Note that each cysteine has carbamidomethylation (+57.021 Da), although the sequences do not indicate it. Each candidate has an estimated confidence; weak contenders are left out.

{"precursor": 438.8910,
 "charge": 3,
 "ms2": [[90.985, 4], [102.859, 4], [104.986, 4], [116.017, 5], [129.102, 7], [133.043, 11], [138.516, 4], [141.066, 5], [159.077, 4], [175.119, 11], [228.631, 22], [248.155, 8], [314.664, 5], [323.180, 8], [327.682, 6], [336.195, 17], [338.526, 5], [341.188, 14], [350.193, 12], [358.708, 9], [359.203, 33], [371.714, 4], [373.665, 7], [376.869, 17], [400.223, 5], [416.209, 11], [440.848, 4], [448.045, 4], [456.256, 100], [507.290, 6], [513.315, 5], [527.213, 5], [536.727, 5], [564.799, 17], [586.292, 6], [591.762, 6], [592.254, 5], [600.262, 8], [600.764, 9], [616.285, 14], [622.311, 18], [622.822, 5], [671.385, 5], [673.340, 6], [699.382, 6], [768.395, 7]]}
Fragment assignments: 133.043 imm(C(cam)), 159.077 a2, 175.119 y1, 228.631 y4^2, 338.526 y8^3, 341.188 y3-H2O, 350.193 b6^2, 359.203 y3, 376.869 y9^3, 400.223 internal-DRK, 456.256 y4, 507.290 y8^2, 513.315 internal-DRKL, 564.799 y9^2, 586.292 b5, 616.285 y5, 622.311 y10^2, 622.822 y10^2 iso1, 671.385 a6, 699.382 b6
Candidate: ADDRKLCPPSR (99%)
Mods: only the fixed ones | Chemical formula: C53H91N19O18S | Theoretical neutral mass: 1313.6510 Da | Explained intensity: 66% | Neutral mass: 1313.651 Da

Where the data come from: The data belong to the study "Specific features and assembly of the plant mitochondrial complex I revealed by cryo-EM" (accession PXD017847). The sample is from Brassica oleracea var. botrytis. Acquired on Q Exactive.